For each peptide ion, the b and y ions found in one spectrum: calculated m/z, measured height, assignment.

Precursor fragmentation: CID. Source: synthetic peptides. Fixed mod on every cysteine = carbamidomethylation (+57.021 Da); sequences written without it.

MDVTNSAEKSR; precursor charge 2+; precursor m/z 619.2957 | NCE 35
1106.544  4 <y10>
1063.472  3 <b10>
991.517  7 <y9>
892.448  41 <y8>
848.345  4 <b8>
791.401  39 <y7>
719.303  1 <b7>
677.358  29 <y6>
648.266  2 <b6>
590.326  18 <y5>
561.234  3 <b5>
553.775  14 <y10++>
519.289  13 <y4>
496.262  100 <y9++>
447.191  28 <b4>
396.204  6 <y7++>
390.246  17 <y3>
346.143  8 <b3>
262.151  7 <y2>
247.075  15 <b2>

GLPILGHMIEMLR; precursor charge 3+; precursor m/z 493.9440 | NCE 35
655.360  100 <y11++>
606.833  5 <y10++>
550.291  10 <y9++>
548.286  10 <y4>
466.773  10 <b9++>

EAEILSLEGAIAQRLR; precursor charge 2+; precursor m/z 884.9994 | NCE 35
1639.949  2 <y15>
1594.880  18 <b15>
1481.796  13 <b14>
1326.785  7 <y12>
1325.695  2 <b13>
1213.701  13 <y11>
1197.636  19 <b12>
1126.599  9 <b11>
1013.515  15 <b10>
942.478  2 <b9>
827.521  12 <y7>
820.478  100 <y15++>
797.944  5 <b15++>
784.960  11 <y14++>
756.414  12 <b7>
741.402  2 <b14++>
720.438  68 <y13++>
663.896  14 <y12++>
643.330  16 <b6>
607.354  22 <y11++>
572.363  5 <y4>
563.838  8 <y10++>
556.298  8 <b5>
507.296  2 <y9++>
444.304  4 <y3>
443.214  45 <b4>
330.130  13 <b3>
288.203  4 <y2>

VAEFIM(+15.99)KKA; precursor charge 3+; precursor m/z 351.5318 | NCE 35
477.260  100 <y8++>
441.741  69 <y7++>
377.220  6 <y6++>
346.245  4 <y3>
218.150  6 <y2>
171.113  11 <b2>

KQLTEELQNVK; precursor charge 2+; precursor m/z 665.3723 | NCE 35
1201.642  68 <y10>
1183.632  65 <b10>
1084.563  26 <b9>
1073.584  100 <y9>
970.520  34 <b8>
960.500  68 <y8>
859.452  31 <y7>
842.462  32 <b7>
730.409  34 <y6>
729.378  21 <b6>
601.367  71 <y5>
600.335  23 <b5>
592.320  71 <b10++>
542.785  24 <b9++>
537.295  6 <y9++>
488.283  19 <y4>
485.764  5 <b8++>
480.753  5 <y8++>
471.293  21 <b4>
421.735  3 <b7++>
370.245  11 <b3>
365.193  3 <b6++>
360.224  26 <y3>
301.187  3 <y5++>
257.161  8 <b2>
246.181  13 <y2>

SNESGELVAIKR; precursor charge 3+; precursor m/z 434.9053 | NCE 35
699.488  1 <y6>
608.338  10 <y11++>
604.221  1 <b6>
586.404  7 <y5>
551.317  93 <y10++>
487.335  100 <y4>
443.279  89 <y8++>
418.157  3 <b4>
416.298  4 <y3>
414.769  4 <y7++>
350.247  11 <y6++>
331.125  13 <b3>
303.214  2 <y2>
293.705  2 <y5++>
244.171  5 <y4++>
202.082  28 <b2>
175.119  2 <y1>

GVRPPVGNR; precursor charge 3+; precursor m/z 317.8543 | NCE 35
507.304  4 <b5>
445.252  7 <y4>
410.251  4 <b4>
398.233  77 <y7++>
389.222  1 <b8++>
346.183  100 <y3>
332.200  4 <b7++>
313.198  15 <b3>
303.690  66 <b6++>
289.162  77 <y2>
271.656  3 <y5++>
254.156  32 <b5++>
223.130  2 <y4++>
205.629  1 <b4++>
175.119  6 <y1>
173.595  3 <y3++>
157.097  13 <b2>

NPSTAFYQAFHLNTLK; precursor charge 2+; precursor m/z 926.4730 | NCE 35
1705.833  9 <b15>
1640.843  8 <y14>
1592.749  7 <b14>
1553.811  26 <y13>
1491.702  15 <b13>
1452.763  44 <y12>
1381.726  80 <y11>
1377.659  30 <b12>
1264.575  26 <b11>
1234.658  100 <y10>
1127.516  14 <b10>
1071.595  60 <y9>
980.447  14 <b9>
943.536  53 <y8>
909.410  20 <b8>
872.499  52 <y7>
869.452  65 <y15++>
853.420  9 <b15++>
820.925  51 <y14++>
796.878  8 <b14++>
781.352  15 <b7>
777.409  27 <y13++>
746.354  10 <b13++>
726.885  13 <y12++>
725.430  50 <y6>
691.367  10 <y11++>
689.333  2 <b12++>
618.288  15 <b6>
617.833  3 <y10++>
588.372  22 <y5>
475.287  15 <y4>
471.220  6 <b5>
400.183  2 <b4>
361.245  5 <y3>

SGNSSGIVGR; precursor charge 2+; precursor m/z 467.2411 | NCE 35
759.363  12 <b9>
702.342  21 <b8>
675.378  42 <y7>
603.273  21 <b7>
588.346  62 <y6>
501.314  100 <y5>
444.293  21 <y4>
433.168  17 <b5>
423.725  8 <y9++>
395.214  67 <y8++>
346.136  29 <b4>
338.193  8 <y7++>
331.209  58 <y3>
259.104  8 <b3>
232.140  46 <y2>
175.119  25 <y1>
145.061  12 <b2>

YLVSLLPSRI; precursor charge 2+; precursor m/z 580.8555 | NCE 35
1029.609  3 <b9>
884.556  6 <y8>
786.476  3 <b7>
785.488  8 <y7>
698.456  30 <y6>
689.423  54 <b6>
585.372  3 <y5>
515.308  29 <b9++>
472.288  100 <y4>
463.255  20 <b4>
442.782  2 <y8++>
376.223  3 <b3>
375.235  1 <y3>
277.155  5 <b2>

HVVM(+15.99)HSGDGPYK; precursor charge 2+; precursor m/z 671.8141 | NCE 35
1205.562  11 <y11>
1106.494  100 <y10>
1007.425  24 <y9>
936.399  3 <b9>
879.378  95 <b8>
860.390  30 <y8>
723.331  24 <y7>
707.329  5 <b6>
636.299  19 <y6>
620.297  14 <b5>
603.285  30 <y11++>
598.761  27 <b11++>
579.277  5 <y5>
553.750  8 <y10++>
517.230  3 <b10++>
483.238  19 <b4>
464.250  95 <y4>
336.203  11 <b3>
318.653  19 <y6++>
237.135  35 <b2>

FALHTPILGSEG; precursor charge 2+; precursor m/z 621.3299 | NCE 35
1037.578  33 <b10>
1023.547  5 <y10>
950.546  26 <b9>
910.463  6 <y9>
893.524  100 <b8>
780.440  87 <b7>
773.404  7 <y8>
672.356  10 <y7>
667.356  1 <b6>
583.814  99 <b11++>
575.304  62 <y6>
570.303  50 <b5>
547.796  6 <y11++>
519.293  22 <b10++>
512.277  7 <y10++>
475.777  12 <b9++>
469.256  6 <b4>
462.219  63 <y5>
455.735  3 <y9++>
447.266  6 <b8++>
349.135  25 <y4>
334.182  4 <b6++>
332.197  4 <b3>
292.114  7 <y3>
219.113  3 <b2>
205.082  6 <y2>

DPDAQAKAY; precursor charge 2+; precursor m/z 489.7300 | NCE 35
797.379  96 <b8>
766.373  32 <y7>
726.342  61 <b7>
651.346  38 <y6>
598.247  41 <b6>
580.309  66 <y5>
527.210  34 <b5>
452.250  56 <y4>
432.217  33 <y8++>
399.151  100 <b4>
383.690  7 <y7++>
381.213  39 <y3>
363.674  7 <b7++>
328.114  44 <b3>
326.177  1 <y6++>
290.658  3 <y5++>
253.118  52 <y2>
213.087  18 <b2>
182.081  72 <y1>

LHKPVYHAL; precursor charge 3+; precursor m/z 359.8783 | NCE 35
699.382  5 <y6>
503.261  4 <y4>
482.772  100 <y8++>
473.767  28 <b8++>
438.248  32 <b7++>
414.242  10 <y7++>
379.245  2 <b3>
350.195  10 <y6++>
301.668  1 <y5++>
288.187  2 <b5++>
252.134  2 <y4++>
251.150  15 <b2>
203.139  8 <y2>
132.102  5 <y1>